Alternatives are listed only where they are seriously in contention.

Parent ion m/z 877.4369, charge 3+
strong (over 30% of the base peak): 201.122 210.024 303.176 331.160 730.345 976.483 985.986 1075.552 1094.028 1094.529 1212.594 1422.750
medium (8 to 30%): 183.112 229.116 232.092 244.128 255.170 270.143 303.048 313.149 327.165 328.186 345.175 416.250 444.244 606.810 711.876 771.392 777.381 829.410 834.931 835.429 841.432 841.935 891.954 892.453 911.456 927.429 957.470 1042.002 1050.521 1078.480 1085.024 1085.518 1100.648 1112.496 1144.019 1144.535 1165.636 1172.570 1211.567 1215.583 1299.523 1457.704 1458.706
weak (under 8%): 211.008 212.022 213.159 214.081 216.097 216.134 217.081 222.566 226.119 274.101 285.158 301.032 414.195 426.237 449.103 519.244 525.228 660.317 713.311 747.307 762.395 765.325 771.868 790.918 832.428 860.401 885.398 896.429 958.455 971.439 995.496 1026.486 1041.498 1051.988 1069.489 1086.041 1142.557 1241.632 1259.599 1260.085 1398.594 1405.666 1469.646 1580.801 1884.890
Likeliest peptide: ISSGVSEGMTTGTPIHVFVPNTDQR, 0.99
Calculated mass: 2629.2806 Da
Precursor mass error: +3.1 ppm
Share of listed intensity explained: 67%
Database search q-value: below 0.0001
Measured neutral mass: 2629.289 Da
Annotation: 303.176 (y2); 519.244 (y4); 730.345 (y6); 829.410 (y7); 976.483 (y8); 1075.552 (y9); 1212.594 (y10); 606.810 (y10++); 1422.750 (y12); 711.876 (y12++); 762.395 (y13++); 1580.801 (y14); 790.918 (y14++); 841.432 (y15++); 891.954 (y16++); 957.470 (y17++); 985.986 (y18++); 1050.521 (y19++); 1094.028 (y20++); 1215.583 (y23++); 201.122 (b2); 345.175 (b4); 444.244 (b5); 660.317 (b7); 713.311 (y6-NH3); 958.455 (y8-H2O); 832.428 (y15-H2O++); 1041.498 (y19-H2O++); 1042.002 (y19-NH3++); 1085.024 (y20-H2O++); 1085.518 (y20-NH3++); 183.112 (b2-H2O); 270.143 (b3-H2O); 327.165 (b4-H2O); 426.237 (b5-H2O); 416.250 (a5); 214.081 (int(SSG-H2O)); 216.097 (int(NT)); 217.081 (int(SE)); 226.119 (int(SGV-H2O)); 232.092 (int(SSG)); 244.128 (int(SGV)); 274.101 (int(SEG)); 313.149 (int(PNT)); 331.160 (int(SSGV)); 841.935 (y15++ isotope); 892.453 (y16++ isotope); 1094.529 (y20++ isotope)

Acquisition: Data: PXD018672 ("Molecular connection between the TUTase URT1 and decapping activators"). Taxon: Arabidopsis thaliana. Digested with trypsin.